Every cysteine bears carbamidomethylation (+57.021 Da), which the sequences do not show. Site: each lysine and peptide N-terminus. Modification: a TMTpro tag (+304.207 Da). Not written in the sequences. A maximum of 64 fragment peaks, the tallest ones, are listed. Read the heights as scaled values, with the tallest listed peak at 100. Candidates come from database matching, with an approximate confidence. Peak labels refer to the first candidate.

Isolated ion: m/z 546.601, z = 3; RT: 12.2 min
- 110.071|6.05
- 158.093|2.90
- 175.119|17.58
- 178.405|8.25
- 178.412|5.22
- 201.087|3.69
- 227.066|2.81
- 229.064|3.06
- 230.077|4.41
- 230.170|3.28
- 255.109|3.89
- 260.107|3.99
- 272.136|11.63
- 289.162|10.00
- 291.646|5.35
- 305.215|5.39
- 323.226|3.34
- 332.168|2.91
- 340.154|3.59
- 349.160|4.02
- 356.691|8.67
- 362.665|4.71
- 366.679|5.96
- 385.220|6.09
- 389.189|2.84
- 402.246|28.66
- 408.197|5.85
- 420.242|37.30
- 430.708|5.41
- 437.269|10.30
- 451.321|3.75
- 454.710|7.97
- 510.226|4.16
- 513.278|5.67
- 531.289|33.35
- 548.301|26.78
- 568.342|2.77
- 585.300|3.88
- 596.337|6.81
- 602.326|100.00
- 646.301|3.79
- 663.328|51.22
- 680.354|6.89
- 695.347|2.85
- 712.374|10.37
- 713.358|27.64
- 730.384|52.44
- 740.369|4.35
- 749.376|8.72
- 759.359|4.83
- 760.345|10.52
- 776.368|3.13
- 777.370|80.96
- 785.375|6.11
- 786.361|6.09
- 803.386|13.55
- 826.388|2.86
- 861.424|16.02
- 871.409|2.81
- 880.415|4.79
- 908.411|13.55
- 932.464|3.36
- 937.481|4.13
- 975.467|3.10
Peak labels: 175.119 [y1 +R] | 289.162 [y2 +N] | 402.246 [y3 +L] | 531.289 [y4 +E] | 602.326 [y5 +A] | 730.384 [y6 +Q] | 861.424 [y7 +M] | 975.467 [y8 +N] | 420.242 [b1 +D] | 548.301 [b2 +Q] | 663.328 [b3 +D] | 777.370 [b4 +N] | 908.411 [b5 +M] | 158.093 [y1-17] | 272.136 [y2-17] | 385.220 [y3-17] | 513.278 [y4-18] | 585.300 [y5-17] | 712.374 [y6-18] | 713.358 [y6-17] | 356.691 [y6-18^2] | 646.301 [b3-17] | 759.359 [b4-18] | 760.345 [b4-17] | 749.376 [a4] | 880.415 [a5] | 201.087 [int AE] | 230.077 [int DN] | 260.107 [int MQ] | 305.215 [intact tag]
Rank 1: DQDNMQAELNR
Estimated confidence: 99%
Modified residues: only the fixed ones; Elemental formula: C59[13C]7H109N19[15N]2O25S; Intensity explained: 78%; Protein: Kinesin-1 heavy chain (KIF5B, P33176); Species: Homo sapiens; Residues whose order the peaks leave open: none

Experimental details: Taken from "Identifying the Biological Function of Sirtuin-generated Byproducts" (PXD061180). The biological source of the sample is Homo sapiens. The study asks whether O-acetyl-ADP-ribose, a byproduct of sirtuin deacetylation, and related metabolites bind proteins. HCT116 cell lysates were treated with water or each metabolite, heated over a temperature gradient, and the soluble proteome was quantified in one TMTpro multiplex using a proteome integral solubility (PISA) assay. The runs are basic reversed-phase fractions of that single multiplex. Recorded for this sample: strain: HCT116; material: cell lysate; extract: soluble fraction after 48-58 °C heat gradient; multiplexed treatments: water control, O-acetyl-ADP-ribose, ADP-ribose, nicotinamide, NAD, AMP (1 mM each). Digestion protease: trypsin. Precursors were fragmented using HCD; instrument: Orbitrap Fusion Lumos.